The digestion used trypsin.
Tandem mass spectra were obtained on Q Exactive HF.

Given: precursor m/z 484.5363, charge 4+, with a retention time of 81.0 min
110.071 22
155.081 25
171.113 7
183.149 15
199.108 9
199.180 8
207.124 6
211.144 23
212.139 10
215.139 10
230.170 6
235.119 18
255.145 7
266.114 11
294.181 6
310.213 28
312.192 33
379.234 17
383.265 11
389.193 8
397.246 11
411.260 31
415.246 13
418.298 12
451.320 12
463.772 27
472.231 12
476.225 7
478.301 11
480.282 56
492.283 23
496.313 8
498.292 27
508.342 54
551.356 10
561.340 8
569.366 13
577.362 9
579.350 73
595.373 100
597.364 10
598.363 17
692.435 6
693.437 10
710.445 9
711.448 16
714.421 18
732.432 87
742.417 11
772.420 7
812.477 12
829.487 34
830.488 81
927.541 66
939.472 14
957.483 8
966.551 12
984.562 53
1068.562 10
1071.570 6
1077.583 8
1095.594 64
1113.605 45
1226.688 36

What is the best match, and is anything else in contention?
  TPLVSVLLEGPPHSGK[+304.2071], 0.99

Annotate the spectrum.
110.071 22 immonium H
155.081 25 GP internal
171.113 7 a_2
183.149 15 PL-CO internal
199.108 9 b_2
199.180 8 unassigned
207.124 6 PH-CO internal
211.144 23 PL internal
212.139 10 unassigned
215.139 10 unassigned
230.170 6 unassigned
235.119 18 PH internal
255.145 7 unassigned
266.114 11 unassigned
294.181 6 b_3-H2O
310.213 28 PLV internal
312.192 33 b_3
379.234 17 unassigned
383.265 11 a_4
389.193 8 GPPH internal
397.246 11 PLVS internal
411.260 31 b_4
415.246 13 y_5++
418.298 12 unassigned
451.320 12 y_1
463.772 27 y_6++
472.231 12 unassigned
476.225 7 PPHSG internal
478.301 11 unassigned
480.282 56 precursor-NH3++++
492.283 23 y_7++
496.313 8 PLVSV internal
498.292 27 b_5
508.342 54 y_2
551.356 10 unassigned
561.340 8 unassigned
569.366 13 a_6
577.362 9 y_3-H2O
579.350 73 b_6-H2O
595.373 100 y_3
597.364 10 b_6
598.363 17 unassigned
692.435 6 b_7-H2O
693.437 10 unassigned
710.445 9 b_7
711.448 16 unassigned
714.421 18 y_4-H2O
732.432 87 y_4
742.417 11 unassigned
772.420 7 unassigned
812.477 12 y_13++
829.487 34 y_5
830.488 81 unassigned
927.541 66 unassigned
939.472 14 unassigned
957.483 8 unassigned
966.551 12 unassigned
984.562 53 unassigned
1068.562 10 unassigned
1071.570 6 unassigned
1077.583 8 unassigned
1095.594 64 unassigned
1113.605 45 unassigned
1226.688 36 unassigned

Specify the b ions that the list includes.
b2, b3, b4, b5, b6 and b7.